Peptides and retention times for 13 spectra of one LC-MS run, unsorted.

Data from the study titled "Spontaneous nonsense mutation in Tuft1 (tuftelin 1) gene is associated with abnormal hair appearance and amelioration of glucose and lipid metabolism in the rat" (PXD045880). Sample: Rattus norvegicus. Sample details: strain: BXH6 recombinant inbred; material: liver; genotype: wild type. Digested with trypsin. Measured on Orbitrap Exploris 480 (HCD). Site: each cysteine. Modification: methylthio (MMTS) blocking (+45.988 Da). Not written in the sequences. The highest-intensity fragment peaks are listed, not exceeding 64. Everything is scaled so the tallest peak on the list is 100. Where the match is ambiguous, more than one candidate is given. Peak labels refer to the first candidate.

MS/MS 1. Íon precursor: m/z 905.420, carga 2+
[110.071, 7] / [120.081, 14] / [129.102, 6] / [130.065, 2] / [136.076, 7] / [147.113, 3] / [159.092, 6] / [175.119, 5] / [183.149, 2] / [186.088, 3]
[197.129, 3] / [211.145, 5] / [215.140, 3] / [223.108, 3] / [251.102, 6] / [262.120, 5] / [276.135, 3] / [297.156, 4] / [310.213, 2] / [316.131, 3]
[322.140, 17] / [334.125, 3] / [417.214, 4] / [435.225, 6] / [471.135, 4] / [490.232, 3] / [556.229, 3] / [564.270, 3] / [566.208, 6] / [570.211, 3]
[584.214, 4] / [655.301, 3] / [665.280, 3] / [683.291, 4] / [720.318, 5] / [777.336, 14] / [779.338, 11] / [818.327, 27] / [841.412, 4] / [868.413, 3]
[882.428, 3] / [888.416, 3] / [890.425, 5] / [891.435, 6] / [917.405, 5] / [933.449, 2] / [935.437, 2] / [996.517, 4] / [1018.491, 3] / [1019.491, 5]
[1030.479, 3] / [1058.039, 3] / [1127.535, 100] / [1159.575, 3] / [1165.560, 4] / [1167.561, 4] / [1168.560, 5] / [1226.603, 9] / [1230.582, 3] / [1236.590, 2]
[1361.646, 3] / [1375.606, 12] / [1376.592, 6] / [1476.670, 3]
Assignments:
175.119,y1 +R
818.327,y8
917.405,y9 +V
1030.479,y10 +L
1127.535,y11 +P
564.270,y11(2+)
1226.603,y12 +V
1375.606,y13 +C
251.102,b2 +SY
322.140,b3 +A
435.225,b4 +L
584.214,b5 +C
683.291,b6 +V
417.214,b4-18
566.208,b5-18
665.280,b6-18
223.108,a2
556.229,a5
183.149,PL-28 internal
197.129,VP internal
211.145,PL internal
310.213,VPL internal
334.125,ALC internal
136.076,imm Y
Rank 1: SYALCVPLVPGEGCGPR
ID confidence: probable
RT: 112.6 min

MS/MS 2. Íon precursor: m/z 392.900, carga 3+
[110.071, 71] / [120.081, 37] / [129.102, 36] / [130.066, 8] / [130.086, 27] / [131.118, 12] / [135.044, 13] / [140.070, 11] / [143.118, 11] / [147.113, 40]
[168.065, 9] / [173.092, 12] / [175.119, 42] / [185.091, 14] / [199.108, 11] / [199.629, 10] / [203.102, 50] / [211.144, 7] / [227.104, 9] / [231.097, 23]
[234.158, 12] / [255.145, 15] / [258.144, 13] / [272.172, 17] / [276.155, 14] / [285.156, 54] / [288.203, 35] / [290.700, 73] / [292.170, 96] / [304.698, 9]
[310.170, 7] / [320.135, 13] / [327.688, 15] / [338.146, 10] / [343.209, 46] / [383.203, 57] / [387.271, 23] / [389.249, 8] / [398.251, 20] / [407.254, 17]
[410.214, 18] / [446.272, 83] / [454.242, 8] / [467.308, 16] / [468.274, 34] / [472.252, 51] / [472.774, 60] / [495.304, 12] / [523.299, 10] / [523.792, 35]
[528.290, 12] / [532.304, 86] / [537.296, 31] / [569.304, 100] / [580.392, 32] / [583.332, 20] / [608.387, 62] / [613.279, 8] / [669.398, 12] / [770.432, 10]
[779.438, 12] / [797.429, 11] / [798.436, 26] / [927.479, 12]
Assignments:
175.119,y1 +R
272.172,y2 +P
343.209,y3 +A
472.252,y4 +E
569.304,y5 +P
285.156,y5(2+)
779.438,y7 +PL
468.274,y8(2+) +R
532.304,y9(2+) +Q
398.251,b3 +LQR
199.629,b3(2+)
495.304,b4 +P
608.387,b5 +L
304.698,b5(2+)
255.145,y2-17
454.242,y4-18
523.299,y9-18(2+)
523.792,y9-17(2+)
467.308,a4
580.392,a5
Rank 1: LQRPLPEAPR
ID confidence: secure
RT: 31.6 min

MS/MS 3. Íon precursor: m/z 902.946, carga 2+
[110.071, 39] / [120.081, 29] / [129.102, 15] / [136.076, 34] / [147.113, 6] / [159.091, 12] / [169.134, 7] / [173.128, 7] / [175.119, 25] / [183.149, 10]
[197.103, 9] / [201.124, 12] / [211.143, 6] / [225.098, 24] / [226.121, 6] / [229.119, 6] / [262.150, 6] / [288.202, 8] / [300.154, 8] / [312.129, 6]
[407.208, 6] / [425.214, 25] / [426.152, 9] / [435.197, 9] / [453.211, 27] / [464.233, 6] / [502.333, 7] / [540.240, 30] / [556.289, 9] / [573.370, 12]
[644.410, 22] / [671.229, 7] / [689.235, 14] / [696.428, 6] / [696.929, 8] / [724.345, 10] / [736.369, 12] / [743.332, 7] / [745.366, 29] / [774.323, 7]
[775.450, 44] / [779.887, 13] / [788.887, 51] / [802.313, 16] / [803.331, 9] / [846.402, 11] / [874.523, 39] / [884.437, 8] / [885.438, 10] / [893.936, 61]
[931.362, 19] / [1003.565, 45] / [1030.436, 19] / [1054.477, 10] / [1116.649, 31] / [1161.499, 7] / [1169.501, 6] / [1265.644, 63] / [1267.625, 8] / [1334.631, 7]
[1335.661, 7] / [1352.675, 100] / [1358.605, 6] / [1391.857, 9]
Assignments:
175.119,y1 +R
288.202,y2 +L
502.333,y4 +TL
573.370,y5 +A
644.410,y6 +A
775.450,y7 +M
874.523,y8 +V
1003.565,y9 +E
1116.649,y10 +L
1265.644,y11 +C
1352.675,y12 +S
745.366,y13(2+) +H
788.887,y14(2+) +S
846.402,y15(2+) +D
229.119,b2 +LD
453.211,b4 +SH
540.240,b5 +S
689.235,b6 +C
802.313,b7 +L
931.362,b8 +E
1030.436,b9 +V
1335.661,y12-17
736.369,y13-18(2+)
779.887,y14-18(2+)
435.197,b4-18
671.229,b6-18
201.124,a2
425.214,a4
774.323,a7
893.936,prec-18(2+)
197.103,SH-28 internal
225.098,SH internal
312.129,SHS internal
110.071,imm H
Rank 1: LDSHSCLEVMAATLLR
ID confidence: secure
RT: 126.2 min

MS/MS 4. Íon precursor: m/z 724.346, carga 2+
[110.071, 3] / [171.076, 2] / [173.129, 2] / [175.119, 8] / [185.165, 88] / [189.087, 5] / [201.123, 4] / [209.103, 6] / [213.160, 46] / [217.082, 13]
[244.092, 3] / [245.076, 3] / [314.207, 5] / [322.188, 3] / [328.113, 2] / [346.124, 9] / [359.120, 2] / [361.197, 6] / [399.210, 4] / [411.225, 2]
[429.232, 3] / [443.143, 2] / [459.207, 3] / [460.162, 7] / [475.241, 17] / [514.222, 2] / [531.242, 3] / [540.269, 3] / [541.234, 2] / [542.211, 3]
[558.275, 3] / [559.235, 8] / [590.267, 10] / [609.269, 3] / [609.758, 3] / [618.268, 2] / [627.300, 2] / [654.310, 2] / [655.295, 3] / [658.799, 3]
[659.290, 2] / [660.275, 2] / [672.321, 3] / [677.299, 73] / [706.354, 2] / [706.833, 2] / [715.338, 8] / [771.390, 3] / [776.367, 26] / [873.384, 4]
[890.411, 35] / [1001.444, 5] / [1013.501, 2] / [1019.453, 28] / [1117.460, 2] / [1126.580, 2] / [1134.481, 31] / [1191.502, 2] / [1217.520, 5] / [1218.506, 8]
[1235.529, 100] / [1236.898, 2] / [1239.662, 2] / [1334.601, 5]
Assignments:
175.119,y1 +R
361.197,y2 +W
475.241,y3 +N
590.267,y4 +D
677.299,y5 +S
776.367,y6 +V
890.411,y7 +N
1019.453,y8 +E
1134.481,y9 +D
1235.529,y10 +T
618.268,y10(2+)
1334.601,y11 +V
213.160,b2 +LV
314.207,b3 +T
429.232,b4 +D
558.275,b5 +E
672.321,b6 +N
771.390,b7 +V
659.290,y5-18
660.275,y5-17
873.384,y7-17
1001.444,y8-18
1117.460,y9-17
559.235,y9-17(2+)
1217.520,y10-18
1218.506,y10-17
609.269,y10-18(2+)
609.758,y10-17(2+)
658.799,y11-18(2+)
411.225,b4-18
540.269,b5-18
654.310,b6-18
655.295,b6-17
185.165,a2
715.338,prec-18(2+)
173.129,VT-28 internal
189.087,TD-28 internal
201.123,VT internal
217.082,TD internal
244.092,EN internal
245.076,DE internal
328.113,TDE-18 internal
346.124,TDE internal
359.120,DEN internal
Rank 1: LVTDENVSDNWR
ID confidence: secure
RT: 56.2 min

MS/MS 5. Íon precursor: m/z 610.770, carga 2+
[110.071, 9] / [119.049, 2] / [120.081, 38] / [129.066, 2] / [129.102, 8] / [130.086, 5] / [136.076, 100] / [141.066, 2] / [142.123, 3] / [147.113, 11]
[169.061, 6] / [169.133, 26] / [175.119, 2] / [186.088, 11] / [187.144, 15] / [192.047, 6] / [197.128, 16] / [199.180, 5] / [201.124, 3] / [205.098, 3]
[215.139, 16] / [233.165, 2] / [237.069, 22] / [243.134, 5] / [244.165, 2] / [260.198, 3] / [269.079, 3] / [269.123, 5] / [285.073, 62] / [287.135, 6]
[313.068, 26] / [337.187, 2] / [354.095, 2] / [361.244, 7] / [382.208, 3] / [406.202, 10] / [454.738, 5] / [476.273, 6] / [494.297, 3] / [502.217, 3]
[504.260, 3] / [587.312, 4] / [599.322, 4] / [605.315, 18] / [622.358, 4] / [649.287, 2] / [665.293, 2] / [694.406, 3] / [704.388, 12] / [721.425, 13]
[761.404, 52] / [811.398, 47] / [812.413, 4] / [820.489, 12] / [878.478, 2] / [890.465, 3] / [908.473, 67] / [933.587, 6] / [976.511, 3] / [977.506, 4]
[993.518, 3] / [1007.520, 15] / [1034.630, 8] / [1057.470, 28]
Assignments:
147.113,y1 +K
260.198,y2 +L
361.244,y3 +T
476.273,y4 +D
605.315,y5 +E
704.388,y6 +V
761.404,y7 +G
908.473,y8 +F
454.738,y8(2+)
1057.470,y9 +C
313.068,b2 +YC
129.102,y1-18
130.086,y1-17
890.465,y8-18
285.073,a2
187.144,TL-28 internal
197.128,TL-18 internal
205.098,FG internal
215.139,TL internal
354.095,CFG internal
120.081,imm F
136.076,imm Y
Rank 1: YCFGVEDTLK
ID confidence: secure
RT: 81.6 min

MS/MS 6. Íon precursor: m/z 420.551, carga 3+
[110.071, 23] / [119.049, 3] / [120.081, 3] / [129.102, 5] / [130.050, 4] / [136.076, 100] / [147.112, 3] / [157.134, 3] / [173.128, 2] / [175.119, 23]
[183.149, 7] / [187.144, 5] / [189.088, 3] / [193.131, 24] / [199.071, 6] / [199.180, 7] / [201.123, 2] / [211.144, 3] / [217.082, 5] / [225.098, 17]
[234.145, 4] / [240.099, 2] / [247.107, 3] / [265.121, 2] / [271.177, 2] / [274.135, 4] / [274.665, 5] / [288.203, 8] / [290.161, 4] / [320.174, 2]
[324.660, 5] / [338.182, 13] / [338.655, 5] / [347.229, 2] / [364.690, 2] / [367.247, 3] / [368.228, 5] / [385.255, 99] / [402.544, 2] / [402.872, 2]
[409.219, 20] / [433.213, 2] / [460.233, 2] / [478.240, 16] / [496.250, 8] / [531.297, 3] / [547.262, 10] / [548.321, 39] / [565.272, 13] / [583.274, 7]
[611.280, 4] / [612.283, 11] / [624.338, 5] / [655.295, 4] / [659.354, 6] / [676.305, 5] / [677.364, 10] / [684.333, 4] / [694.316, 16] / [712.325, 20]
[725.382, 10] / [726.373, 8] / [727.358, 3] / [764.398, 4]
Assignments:
175.119,y1 +R
288.203,y2 +I
385.255,y3 +P
193.131,y3(2+)
548.321,y4 +Y
274.665,y4(2+)
677.364,y5 +E
764.398,y6 +S
225.098,b2 +HS
338.182,b3 +L
409.219,b4 +A
496.250,b5 +S
712.325,b7 +SE
271.177,y2-17
367.247,y3-18
368.228,y3-17
531.297,y4-17
659.354,y5-18
320.174,b3-18
478.240,b5-18
565.272,b6-18
694.316,b7-18
684.333,a7
173.128,SL-28 internal
183.149,PI-28 internal
189.088,SE-28 internal
199.071,SE-18 internal
201.123,SL internal
211.144,PI internal
217.082,SE internal
110.071,imm H
136.076,imm Y
Rank 1: HSLASSEYPIR
ID confidence: secure
RT: 33.7 min

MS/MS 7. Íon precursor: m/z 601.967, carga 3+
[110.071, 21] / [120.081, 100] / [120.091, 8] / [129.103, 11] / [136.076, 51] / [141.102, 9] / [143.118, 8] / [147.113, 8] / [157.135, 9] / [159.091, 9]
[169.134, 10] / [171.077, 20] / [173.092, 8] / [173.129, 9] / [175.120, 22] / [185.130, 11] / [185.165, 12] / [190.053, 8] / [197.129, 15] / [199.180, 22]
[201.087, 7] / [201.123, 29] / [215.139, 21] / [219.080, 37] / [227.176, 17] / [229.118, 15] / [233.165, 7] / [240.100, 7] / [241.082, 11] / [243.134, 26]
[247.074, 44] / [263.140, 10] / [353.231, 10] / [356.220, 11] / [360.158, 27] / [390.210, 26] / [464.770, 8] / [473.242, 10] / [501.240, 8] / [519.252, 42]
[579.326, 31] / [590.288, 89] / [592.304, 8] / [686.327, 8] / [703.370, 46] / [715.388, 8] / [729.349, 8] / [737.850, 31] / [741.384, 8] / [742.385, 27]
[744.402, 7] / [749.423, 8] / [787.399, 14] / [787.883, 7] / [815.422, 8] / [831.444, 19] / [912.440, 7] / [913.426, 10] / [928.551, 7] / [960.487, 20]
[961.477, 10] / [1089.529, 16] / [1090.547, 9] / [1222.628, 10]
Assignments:
175.120,y1 +R
390.210,y3 +SQ
519.252,y4 +E
590.288,y5 +A
703.370,y6 +L
831.444,y7 +Q
960.487,y8 +E
1089.529,y9 +E
247.074,b2 +DM
360.158,b3 +L
473.242,b4 +L
501.240,y4-18
219.080,a2
356.220,LLE internal
Rank 1: DMLLELEEQLAESQR
ID confidence: secure
RT: 124.2 min

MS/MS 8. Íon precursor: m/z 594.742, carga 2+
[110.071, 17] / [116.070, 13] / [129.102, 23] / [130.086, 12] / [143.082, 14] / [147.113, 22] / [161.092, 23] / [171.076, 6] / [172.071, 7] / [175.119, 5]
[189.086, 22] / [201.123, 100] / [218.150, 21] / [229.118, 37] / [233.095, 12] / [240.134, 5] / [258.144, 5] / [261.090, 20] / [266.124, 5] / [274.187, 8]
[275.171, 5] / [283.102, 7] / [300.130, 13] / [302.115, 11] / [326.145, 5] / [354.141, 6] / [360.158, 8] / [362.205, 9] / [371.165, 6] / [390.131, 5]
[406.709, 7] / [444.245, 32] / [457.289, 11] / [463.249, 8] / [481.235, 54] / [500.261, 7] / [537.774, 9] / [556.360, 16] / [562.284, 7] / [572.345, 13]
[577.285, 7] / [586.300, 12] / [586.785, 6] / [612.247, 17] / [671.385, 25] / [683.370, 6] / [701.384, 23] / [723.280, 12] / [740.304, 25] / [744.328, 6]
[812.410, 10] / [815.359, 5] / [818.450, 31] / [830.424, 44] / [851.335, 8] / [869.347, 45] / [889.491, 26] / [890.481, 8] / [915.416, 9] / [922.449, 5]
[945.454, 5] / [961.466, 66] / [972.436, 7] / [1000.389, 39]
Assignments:
147.113,y1 +K
275.171,y2 +Q
362.205,y3 +S
463.249,y4 +T
612.247,y5 +C
740.304,y6 +Q
869.347,y7 +E
1000.389,y8 +M
189.086,b2 +ST
129.102,y1-18
130.086,y1-17
258.144,y2-17
723.280,y6-17
851.335,y7-18
171.076,b2-18
302.115,b3-18
161.092,a2
Rank 1: STMEQCTSQK
ID confidence: secure
Another precursor seems to contribute: DIMEEKPEAK, 2+, precursor 595.29. Ions: y2 218.150, b2 229.118, b3 360.158, y4 444.245, y6 701.384, y7 830.424, y8 961.466, b8 972.436
RT: 28.3 min

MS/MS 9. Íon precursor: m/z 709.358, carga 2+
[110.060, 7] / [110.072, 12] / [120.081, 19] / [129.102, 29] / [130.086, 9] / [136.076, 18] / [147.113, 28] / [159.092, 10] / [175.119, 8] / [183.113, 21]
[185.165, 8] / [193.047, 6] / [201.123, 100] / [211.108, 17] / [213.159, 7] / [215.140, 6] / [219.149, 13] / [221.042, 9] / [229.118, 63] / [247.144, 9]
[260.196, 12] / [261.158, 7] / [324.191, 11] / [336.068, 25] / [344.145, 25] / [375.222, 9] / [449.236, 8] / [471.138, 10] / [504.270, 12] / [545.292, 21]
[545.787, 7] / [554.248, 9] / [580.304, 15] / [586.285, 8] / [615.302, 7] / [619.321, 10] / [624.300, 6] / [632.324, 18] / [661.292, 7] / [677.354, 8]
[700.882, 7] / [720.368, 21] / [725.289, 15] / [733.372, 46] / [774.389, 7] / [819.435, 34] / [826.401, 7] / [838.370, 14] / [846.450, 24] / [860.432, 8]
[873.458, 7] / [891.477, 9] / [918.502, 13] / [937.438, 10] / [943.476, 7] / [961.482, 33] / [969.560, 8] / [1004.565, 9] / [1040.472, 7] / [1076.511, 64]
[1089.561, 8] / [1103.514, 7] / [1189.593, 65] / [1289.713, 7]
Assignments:
147.113,y1 +K
260.196,y2 +L
375.222,y3 +D
504.270,y4 +E
632.324,y5 +Q
733.372,y6 +T
846.450,y7 +L
961.482,y8 +D
1076.511,y9 +D
1189.593,y10 +L
229.118,b2 +EV
129.102,y1-18
130.086,y1-17
615.302,y5-17
943.476,y8-18
211.108,b2-18
324.191,b3-18
554.248,b5-18
201.123,a2
185.165,VL-28 internal
213.159,VL internal
215.140,LT internal
344.145,LDD internal
Rank 1: EVLDDLTQEDLK
ID confidence: secure
Another precursor seems to contribute: CADYVVTGAWSAK, 2+, precursor 708.82. Ions: b2 221.042, b3 336.068, y6 619.321, y7 720.368, y8 819.435, y9 918.502
RT: 73.6 min

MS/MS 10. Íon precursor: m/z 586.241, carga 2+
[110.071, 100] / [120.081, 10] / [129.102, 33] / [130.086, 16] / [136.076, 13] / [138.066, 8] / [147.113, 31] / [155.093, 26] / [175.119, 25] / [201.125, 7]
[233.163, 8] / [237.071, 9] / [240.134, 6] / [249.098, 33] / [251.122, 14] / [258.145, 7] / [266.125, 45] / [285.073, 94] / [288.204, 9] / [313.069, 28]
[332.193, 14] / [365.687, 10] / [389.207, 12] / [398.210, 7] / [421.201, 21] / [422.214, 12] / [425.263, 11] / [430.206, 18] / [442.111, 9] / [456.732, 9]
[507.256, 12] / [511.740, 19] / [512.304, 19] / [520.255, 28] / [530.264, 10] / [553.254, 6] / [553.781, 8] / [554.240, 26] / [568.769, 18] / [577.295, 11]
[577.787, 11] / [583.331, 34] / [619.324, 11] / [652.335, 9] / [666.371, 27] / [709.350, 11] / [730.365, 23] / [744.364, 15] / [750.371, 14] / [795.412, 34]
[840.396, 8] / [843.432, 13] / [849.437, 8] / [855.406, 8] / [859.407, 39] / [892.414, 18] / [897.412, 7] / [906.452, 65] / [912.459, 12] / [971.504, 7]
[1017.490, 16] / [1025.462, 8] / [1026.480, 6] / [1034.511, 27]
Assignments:
175.119,y1 +R
288.204,y2 +L
425.263,y3 +H
583.331,y5 +AS
730.365,y6 +M[Oxidation]
365.687,y6(2+)
859.407,y7 +E
430.206,y7(2+)
511.740,y8(2+) +Y
313.069,b2 +CY
442.111,b3 +E
666.371,y6-64
795.412,y7-64
398.210,y7-64(2+)
421.201,y7-18(2+)
285.073,a2
554.240,prec-64(2+)
110.071,imm H
136.076,imm Y
Rank 1: CYEM[Oxidation]ASHLR
ID confidence: secure
RT: 28.2 min

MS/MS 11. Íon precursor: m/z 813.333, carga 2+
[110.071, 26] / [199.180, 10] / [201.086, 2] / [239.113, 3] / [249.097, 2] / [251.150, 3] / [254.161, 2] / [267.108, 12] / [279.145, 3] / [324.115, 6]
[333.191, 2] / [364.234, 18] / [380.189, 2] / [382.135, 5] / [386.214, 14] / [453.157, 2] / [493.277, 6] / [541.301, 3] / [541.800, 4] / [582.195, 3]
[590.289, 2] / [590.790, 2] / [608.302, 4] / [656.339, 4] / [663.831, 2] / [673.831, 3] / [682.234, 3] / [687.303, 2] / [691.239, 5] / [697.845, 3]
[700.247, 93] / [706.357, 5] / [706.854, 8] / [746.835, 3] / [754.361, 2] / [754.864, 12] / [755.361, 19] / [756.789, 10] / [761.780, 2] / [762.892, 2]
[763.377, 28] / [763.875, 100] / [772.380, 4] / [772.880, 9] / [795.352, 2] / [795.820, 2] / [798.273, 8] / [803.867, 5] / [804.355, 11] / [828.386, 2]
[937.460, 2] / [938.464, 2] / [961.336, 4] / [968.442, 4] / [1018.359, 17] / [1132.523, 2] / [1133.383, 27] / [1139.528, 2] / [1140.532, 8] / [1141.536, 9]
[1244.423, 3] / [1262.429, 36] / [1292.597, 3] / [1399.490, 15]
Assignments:
324.115,y2 +CR
453.157,y3 +E
582.195,y4 +E
798.273,y6 +SE
961.336,y7 +Y
1018.359,y8 +G
1133.383,y9 +D
1262.429,y10 +E
1399.490,y11 +H
700.247,y11(2+)
756.789,y12(2+) +I
364.234,b3 +IIH
493.277,b4 +E
608.302,b5 +D
828.386,b7 +GY
1244.423,y10-18
691.239,y11-18(2+)
590.289,b5-18
199.180,a2
239.113,HE-28 internal
249.097,HE-18 internal
251.150,IH internal
267.108,HE internal
382.135,HED internal
110.071,imm H
Rank 1: IIHEDGYSEEECR
ID confidence: secure
RT: 39.5 min

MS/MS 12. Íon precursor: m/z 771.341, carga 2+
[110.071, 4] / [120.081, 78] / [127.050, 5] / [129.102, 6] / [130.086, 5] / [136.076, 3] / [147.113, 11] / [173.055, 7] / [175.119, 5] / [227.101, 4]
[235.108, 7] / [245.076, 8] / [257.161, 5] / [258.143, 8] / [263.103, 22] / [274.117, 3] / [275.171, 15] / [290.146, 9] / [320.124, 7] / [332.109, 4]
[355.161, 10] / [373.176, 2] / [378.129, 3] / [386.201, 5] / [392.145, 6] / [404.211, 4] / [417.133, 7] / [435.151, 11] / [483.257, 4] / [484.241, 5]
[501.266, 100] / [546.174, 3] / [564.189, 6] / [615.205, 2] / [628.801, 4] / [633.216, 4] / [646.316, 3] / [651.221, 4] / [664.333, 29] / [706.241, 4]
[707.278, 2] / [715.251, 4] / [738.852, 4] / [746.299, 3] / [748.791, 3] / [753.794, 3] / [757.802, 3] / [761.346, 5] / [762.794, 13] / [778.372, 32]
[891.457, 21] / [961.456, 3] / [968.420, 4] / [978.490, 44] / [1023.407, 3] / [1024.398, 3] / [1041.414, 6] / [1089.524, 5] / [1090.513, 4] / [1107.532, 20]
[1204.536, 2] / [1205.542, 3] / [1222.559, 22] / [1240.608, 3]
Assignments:
147.113,y1 +K
275.171,y2 +Q
404.211,y3 +E
501.266,y4 +P
664.333,y5 +Y
778.372,y6 +N
891.457,y7 +L
978.490,y8 +S
1107.532,y9 +E
1222.559,y10 +D
173.055,b2 +GD
320.124,b3 +F
435.151,b4 +D
564.189,b5 +E
651.221,b6 +S
1041.414,b9 +LNY
129.102,y1-18
130.086,y1-17
257.161,y2-18
258.143,y2-17
386.201,y3-18
483.257,y4-18
484.241,y4-17
646.316,y5-18
761.346,y6-17
961.456,y8-17
1089.524,y9-18
1090.513,y9-17
1205.542,y10-17
633.216,b6-18
746.299,b7-18
1023.407,b9-18
1024.398,b9-17
227.101,PE internal
235.108,DF-28 internal
245.076,DE internal
263.103,DF internal
332.109,DES internal
355.161,PEQ internal
378.129,DFD internal
392.145,FDE internal
120.081,imm F
136.076,imm Y
Rank 1: GDFDESLNYPEQK
ID confidence: secure
RT: 58.8 min

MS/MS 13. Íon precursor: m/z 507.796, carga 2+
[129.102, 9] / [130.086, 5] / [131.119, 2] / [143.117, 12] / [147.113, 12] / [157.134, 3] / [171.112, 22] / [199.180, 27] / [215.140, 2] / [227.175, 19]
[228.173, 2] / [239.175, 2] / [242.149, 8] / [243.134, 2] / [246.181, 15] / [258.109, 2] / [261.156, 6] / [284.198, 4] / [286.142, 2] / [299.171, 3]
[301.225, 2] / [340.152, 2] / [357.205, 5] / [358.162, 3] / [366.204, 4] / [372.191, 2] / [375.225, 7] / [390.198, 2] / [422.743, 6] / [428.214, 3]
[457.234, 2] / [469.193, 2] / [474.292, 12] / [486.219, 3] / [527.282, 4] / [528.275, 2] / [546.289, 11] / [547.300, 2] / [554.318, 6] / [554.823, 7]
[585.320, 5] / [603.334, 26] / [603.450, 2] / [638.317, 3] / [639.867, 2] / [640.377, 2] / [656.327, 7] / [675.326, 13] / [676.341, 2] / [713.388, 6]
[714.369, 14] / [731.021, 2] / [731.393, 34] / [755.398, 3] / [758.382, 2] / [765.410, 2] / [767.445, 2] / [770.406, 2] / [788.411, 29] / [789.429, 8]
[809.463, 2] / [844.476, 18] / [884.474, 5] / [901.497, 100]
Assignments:
147.113,y1 +K
246.181,y2 +V
375.225,y3 +E
474.292,y4 +V
603.334,y5 +E
731.393,y6 +Q
366.204,y6(2+)
844.476,y7 +L
422.743,y7(2+)
901.497,y8 +G
171.112,b2 +IG
284.198,b3 +L
129.102,y1-18
130.086,y1-17
585.320,y5-18
713.388,y6-18
714.369,y6-17
884.474,y8-17
143.117,a2
242.149,LQ internal
258.109,QE internal
299.171,GLQ internal
340.152,EVE-18 internal
358.162,EVE internal
428.214,GLQE internal
486.219,QEVE internal
Rank 1: IGLQEVEVK
ID confidence: secure
RT: 54.4 min